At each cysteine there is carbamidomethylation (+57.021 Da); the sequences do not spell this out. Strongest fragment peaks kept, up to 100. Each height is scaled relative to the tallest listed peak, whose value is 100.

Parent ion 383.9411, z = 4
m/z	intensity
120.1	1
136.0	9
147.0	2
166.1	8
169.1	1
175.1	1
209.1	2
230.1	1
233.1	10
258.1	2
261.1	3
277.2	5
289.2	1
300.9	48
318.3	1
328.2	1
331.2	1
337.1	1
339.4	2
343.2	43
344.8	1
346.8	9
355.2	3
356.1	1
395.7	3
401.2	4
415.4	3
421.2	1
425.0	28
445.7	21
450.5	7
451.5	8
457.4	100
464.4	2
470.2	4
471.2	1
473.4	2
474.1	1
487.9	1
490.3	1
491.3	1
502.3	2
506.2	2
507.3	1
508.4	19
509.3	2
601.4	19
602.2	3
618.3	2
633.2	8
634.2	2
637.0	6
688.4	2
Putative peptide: YPAWDAHFVDRR
Estimated confidence: confident
Next best: n/a
Formula: C71H97N21O18 | Calculated mass: 1531.7320 Da | Cleavages seen: 8 of 11 | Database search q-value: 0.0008 | Precursor neutral mass: 1531.735 Da
Peaks accounted for:
ion	m/z
y2++ +RR	166.1
y5++ +FVD	346.8
y6++ +H	415.4
y7+++ +A	300.9
y8++ +D	508.4
y8+++	339.4
y9++ +W	601.4
y10++ +A	637.0
y10+++	425.0
y11+++ +P	457.4
b2 +YP	261.1
b5 +AWD	633.2
a2	233.1
Imm-Y	136.0
b5 isotope	634.2

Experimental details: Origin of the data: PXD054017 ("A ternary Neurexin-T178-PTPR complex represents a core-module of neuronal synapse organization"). Species in the dataset: Mus musculus and Rattus norvegicus. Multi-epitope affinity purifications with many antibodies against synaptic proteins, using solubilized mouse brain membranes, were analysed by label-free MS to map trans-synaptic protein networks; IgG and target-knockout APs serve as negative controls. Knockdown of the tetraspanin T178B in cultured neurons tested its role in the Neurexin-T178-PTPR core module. The sample: material: brain membrane fraction; treatment: affinity purification with anti-NRX1-3; method: Orbitrap Elite, CID top10. Digested with trypsin. Which fragmentation method? CID. Fragment masses are of low resolution, good to about 0.5 m/z.